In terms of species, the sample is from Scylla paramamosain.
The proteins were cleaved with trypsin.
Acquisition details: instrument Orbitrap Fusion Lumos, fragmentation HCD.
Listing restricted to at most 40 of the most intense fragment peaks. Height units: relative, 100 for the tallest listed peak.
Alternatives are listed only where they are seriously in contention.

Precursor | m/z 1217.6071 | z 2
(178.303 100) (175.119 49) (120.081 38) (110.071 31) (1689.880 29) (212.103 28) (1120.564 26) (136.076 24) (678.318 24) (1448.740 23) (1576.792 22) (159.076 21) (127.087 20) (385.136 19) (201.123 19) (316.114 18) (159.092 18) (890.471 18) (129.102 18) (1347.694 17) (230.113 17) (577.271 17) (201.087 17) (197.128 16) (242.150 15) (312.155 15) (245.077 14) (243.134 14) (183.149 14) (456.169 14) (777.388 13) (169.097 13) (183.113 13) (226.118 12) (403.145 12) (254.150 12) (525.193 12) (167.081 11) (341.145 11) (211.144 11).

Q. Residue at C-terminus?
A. R (arginine).

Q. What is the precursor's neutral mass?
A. The neutral mass is 2433.200 Da, from (m/z − 1.00728) × 2.

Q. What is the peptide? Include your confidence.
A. ASAEDASIIQTQVTELVTSWER [99%]

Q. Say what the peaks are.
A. 175.119 is y1 | 1689.880 is y14 | 212.103 is b3-H2O | 1120.564 is y9 | 678.318 is y5 | 1448.740 is y12 | 1576.792 is y13 | 159.076 is b2 | 201.123 is int. SI | 316.114 is int. AED | 159.092 is Imm-W | 890.471 is y7 | 1347.694 is y11 | 230.113 is b3 | 577.271 is y4 | 201.087 is int. AE | 242.150 is int. IQ | 245.077 is int. ED | 243.134 is int. EL | 456.169 is b5-H2O | 777.388 is y6 | 183.113 is int. SI-H2O | 403.145 is int. SAED | 341.145 is b4-H2O

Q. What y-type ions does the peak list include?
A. y1, y4, y5, y6, y7, y9, y11, y12, y13 and y14.

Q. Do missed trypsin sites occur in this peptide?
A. It has none.

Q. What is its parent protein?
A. Dystonin (O3P69_016548, A0AAW0SHI8), residues 2427 to 2448.

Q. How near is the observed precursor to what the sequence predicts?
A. Error in ppm: -1.1 (calculated m/z 1217.6085).